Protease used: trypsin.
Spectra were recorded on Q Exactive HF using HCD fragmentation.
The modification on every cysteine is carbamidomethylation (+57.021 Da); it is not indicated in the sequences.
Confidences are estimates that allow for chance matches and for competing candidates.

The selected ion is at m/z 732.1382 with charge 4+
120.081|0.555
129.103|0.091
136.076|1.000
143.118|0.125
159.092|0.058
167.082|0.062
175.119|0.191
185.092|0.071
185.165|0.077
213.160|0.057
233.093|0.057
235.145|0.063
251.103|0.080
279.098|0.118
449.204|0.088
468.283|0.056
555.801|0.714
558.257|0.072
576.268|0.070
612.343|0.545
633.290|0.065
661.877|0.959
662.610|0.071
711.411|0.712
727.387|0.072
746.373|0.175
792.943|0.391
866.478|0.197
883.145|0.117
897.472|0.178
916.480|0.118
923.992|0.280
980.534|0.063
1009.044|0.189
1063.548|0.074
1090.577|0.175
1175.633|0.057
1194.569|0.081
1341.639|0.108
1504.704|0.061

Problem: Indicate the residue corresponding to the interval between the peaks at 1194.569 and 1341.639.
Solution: Difference 147.070, in line with phenylalanine (F) (residue mass 147.068).

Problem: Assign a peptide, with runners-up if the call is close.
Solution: YDPSIGIYGLDFYVVLGRPGFNVAHR 99%

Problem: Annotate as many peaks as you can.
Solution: Imm-F (120.081) | Imm-Y (136.076) | internal-PS-H2O (167.082) | y1 (175.119) | internal-PS (185.092) | internal-VL-CO (185.165) | internal-VL (213.160) | a2 (251.103) | b2 (279.098) | internal-YGLD (449.204) | internal-PSIGI (468.283) | y10++ (555.801) | b5-H2O (558.257) | b5 (576.268) | y11++ (612.343) | b6 (633.290) | y12++ (661.877) | y24++++ (662.610) | y13++ (711.411) | y19+++ (727.387) | b7 (746.373) | y14++ (792.943) | y15++ (866.478) | y24+++ (883.145) | y8 (897.472) | y16++ (923.992) | y17++ (980.534) | y18++ (1009.044) | b19++ (1063.548) | y19++ (1090.577) | y21++ (1175.633) | b11 (1194.569) | b12 (1341.639) | b13 (1504.704)